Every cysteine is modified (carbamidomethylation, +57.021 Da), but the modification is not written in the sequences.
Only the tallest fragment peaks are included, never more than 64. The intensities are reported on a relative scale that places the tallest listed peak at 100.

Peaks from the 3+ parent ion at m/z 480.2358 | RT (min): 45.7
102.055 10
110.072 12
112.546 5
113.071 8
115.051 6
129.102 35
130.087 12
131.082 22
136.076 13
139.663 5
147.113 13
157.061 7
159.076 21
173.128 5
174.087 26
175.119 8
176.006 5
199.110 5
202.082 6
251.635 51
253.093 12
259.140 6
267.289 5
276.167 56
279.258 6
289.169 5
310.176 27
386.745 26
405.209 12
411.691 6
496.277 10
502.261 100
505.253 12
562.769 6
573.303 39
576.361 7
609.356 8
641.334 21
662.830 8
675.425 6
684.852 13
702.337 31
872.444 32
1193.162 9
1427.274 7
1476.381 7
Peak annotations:
* 175.119 = y1 +R
* 276.167 = y2 +T
* 405.209 = y3 +E
* 502.261 = y4 +P
* 251.635 = y4++
* 573.303 = y5 +A
* 702.337 = y6 +E
* 872.444 = y8 +GI
* 505.253 = y9++ +H
* 562.769 = y10++ +D
* 662.830 = y12++ +SI
* 202.082 = b2 +NS
* 259.140 = y2-NH3
* 174.087 = a2
* 253.093 = internal DH
* 102.055 = imm(E)
* 110.072 = imm(H)
Candidate sequences:
1. NSIDHGIEAPETR - 99%
PTMs: none | Calculated monoisotopic mass: 1437.6848 Da | Explained intensity: 56% | Bond coverage: 11 of 12 | Taxon: Bacillus subtilis | Precursor neutral mass: 1437.686 Da | Order taken from the database: G6-I7

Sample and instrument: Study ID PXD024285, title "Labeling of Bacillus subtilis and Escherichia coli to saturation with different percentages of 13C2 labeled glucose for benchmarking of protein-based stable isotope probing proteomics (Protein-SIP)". The study's record names Escherichia coli and Bacillus subtilis subsp. subtilis 6051-HGW. Recorded for this sample: strain: ATCC 6051; material: cells; medium: Bacillus minimal medium with glucose; treatment: glucose-2-13C labeling; dose: 0% 13C2 glucose (natural abundance). The digesting enzyme was trypsin. The fragmentation method was HCD, and the measurements were made on Q Exactive Plus.